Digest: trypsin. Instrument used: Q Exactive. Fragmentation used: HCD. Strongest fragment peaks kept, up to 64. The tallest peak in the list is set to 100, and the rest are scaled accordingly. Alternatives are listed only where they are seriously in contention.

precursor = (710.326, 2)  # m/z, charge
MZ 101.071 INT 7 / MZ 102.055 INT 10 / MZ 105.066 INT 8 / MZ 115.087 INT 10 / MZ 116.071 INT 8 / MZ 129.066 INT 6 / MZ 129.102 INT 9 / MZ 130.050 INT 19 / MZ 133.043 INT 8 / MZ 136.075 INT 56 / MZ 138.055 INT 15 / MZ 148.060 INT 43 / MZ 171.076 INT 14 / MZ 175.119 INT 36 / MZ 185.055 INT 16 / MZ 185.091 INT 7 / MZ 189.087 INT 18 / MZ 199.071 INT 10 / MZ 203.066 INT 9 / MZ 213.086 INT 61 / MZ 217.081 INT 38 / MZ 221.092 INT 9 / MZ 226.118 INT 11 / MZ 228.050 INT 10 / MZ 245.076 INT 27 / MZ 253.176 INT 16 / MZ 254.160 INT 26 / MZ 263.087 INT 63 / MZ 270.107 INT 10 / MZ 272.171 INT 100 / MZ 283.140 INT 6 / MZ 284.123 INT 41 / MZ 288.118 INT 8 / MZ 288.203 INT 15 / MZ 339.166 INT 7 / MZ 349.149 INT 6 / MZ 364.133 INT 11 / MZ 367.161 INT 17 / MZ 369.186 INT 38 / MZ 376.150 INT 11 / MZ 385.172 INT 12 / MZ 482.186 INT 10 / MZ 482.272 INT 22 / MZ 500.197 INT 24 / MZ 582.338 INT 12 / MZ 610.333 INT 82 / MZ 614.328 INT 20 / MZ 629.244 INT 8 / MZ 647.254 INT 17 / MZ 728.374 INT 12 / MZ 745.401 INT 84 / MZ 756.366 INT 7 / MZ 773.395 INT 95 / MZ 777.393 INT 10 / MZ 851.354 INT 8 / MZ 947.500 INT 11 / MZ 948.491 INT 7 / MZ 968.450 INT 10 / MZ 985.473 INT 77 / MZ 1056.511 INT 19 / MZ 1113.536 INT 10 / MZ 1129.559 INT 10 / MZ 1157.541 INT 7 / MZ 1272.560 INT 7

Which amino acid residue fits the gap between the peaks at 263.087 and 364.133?
The spacing comes out at 101.046. That corresponds to threonine (T), residue mass 101.048.

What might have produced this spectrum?
RPDIQYPDATDE
Match confidence: 0.99

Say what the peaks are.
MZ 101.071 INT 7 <imm. Q> / MZ 102.055 INT 10 <imm. E> / MZ 105.066 INT 8 <unassigned> / MZ 115.087 INT 10 <unassigned> / MZ 116.071 INT 8 <unassigned> / MZ 129.066 INT 6 <unassigned> / MZ 129.102 INT 9 <unassigned> / MZ 130.050 INT 19 <y1-H2O> / MZ 133.043 INT 8 <unassigned> / MZ 136.075 INT 56 <imm. Y> / MZ 138.055 INT 15 <unassigned> / MZ 148.060 INT 43 <y1> / MZ 171.076 INT 14 <unassigned> / MZ 175.119 INT 36 <unassigned> / MZ 185.055 INT 16 <unassigned> / MZ 185.091 INT 7 <internal PD-CO> / MZ 189.087 INT 18 <internal TD-CO> / MZ 199.071 INT 10 <internal TD-H2O> / MZ 203.066 INT 9 <unassigned> / MZ 213.086 INT 61 <internal PD> / MZ 217.081 INT 38 <internal TD> / MZ 221.092 INT 9 <unassigned> / MZ 226.118 INT 11 <unassigned> / MZ 228.050 INT 10 <unassigned> / MZ 245.076 INT 27 <y2-H2O> / MZ 253.176 INT 16 <unassigned> / MZ 254.160 INT 26 <b2> / MZ 263.087 INT 63 <y2> / MZ 270.107 INT 10 <internal DAT-H2O> / MZ 272.171 INT 100 <unassigned> / MZ 283.140 INT 6 <unassigned> / MZ 284.123 INT 41 <internal PDA> / MZ 288.118 INT 8 <internal DAT> / MZ 288.203 INT 15 <unassigned> / MZ 339.166 INT 7 <unassigned> / MZ 349.149 INT 6 <unassigned> / MZ 364.133 INT 11 <y3> / MZ 367.161 INT 17 <unassigned> / MZ 369.186 INT 38 <b3> / MZ 376.150 INT 11 <internal YPD> / MZ 385.172 INT 12 <internal PDAT> / MZ 482.186 INT 10 <unassigned> / MZ 482.272 INT 22 <b4> / MZ 500.197 INT 24 <internal PDATD> / MZ 582.338 INT 12 <a5> / MZ 610.333 INT 82 <b5> / MZ 614.328 INT 20 <unassigned> / MZ 629.244 INT 8 <y6-H2O> / MZ 647.254 INT 17 <y6> / MZ 728.374 INT 12 <unassigned> / MZ 745.401 INT 84 <a6> / MZ 756.366 INT 7 <b6-NH3> / MZ 773.395 INT 95 <b6> / MZ 777.393 INT 10 <unassigned> / MZ 851.354 INT 8 <unassigned> / MZ 947.500 INT 11 <unassigned> / MZ 948.491 INT 7 <unassigned> / MZ 968.450 INT 10 <b8-NH3> / MZ 985.473 INT 77 <b8> / MZ 1056.511 INT 19 <b9> / MZ 1113.536 INT 10 <unassigned> / MZ 1129.559 INT 10 <a10> / MZ 1157.541 INT 7 <b10> / MZ 1272.560 INT 7 <b11>

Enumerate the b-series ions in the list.
b2, b3, b4, b5, b6, b8, b9, b10 and b11.

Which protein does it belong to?
Osteopontin (SPP1, P10451), residues 176 to 187.